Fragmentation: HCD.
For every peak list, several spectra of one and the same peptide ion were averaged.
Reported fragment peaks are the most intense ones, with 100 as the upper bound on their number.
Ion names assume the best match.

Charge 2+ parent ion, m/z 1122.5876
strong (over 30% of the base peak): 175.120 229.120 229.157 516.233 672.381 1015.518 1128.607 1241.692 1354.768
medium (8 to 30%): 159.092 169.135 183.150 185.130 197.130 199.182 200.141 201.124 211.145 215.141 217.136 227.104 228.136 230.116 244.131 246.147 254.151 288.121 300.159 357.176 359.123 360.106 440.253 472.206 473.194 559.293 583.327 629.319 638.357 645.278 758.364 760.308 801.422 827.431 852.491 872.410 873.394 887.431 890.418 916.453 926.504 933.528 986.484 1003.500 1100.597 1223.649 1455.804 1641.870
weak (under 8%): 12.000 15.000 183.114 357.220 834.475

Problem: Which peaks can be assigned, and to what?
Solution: AL internal = 185.130 | IT-H2O internal = 197.130 | IT internal = 215.141 | y2-H2O = 228.136 | y2-NH3 = 229.120 | KD internal = 244.131 | y2 = 246.147 | TGE internal = 288.121 | GEL internal = 300.159 | y3-H2O = 357.176 | b3 = 357.220 | DEN internal = 359.123 | y4-H2O = 472.206 | y4-NH3 = 473.194 | b5 = 559.293 | b6 = 672.381 | b7 = 801.422 | y8-H2O = 872.410 | y8-NH3 = 873.394 | y8 = 890.418 | b8 = 916.453 | b17-H2O^2 = 926.504 | y9-NH3 = 986.484 | y9 = 1003.500 | b9 = 1015.518 | a10 = 1100.597 | b10 = 1128.607 | b11 = 1241.692 | b12 = 1354.768 | b13 = 1455.804 | b15 = 1641.870

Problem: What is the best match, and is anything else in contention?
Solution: LKDMALEDVLIITGELDENL (99%)

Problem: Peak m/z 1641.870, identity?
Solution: The peak at m/z 1641.870 belongs to b15, i.e. the first 15 residues (LKDMALEDVLIITGE), charge 1+.

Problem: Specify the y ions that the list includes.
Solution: y2, y8 and y9.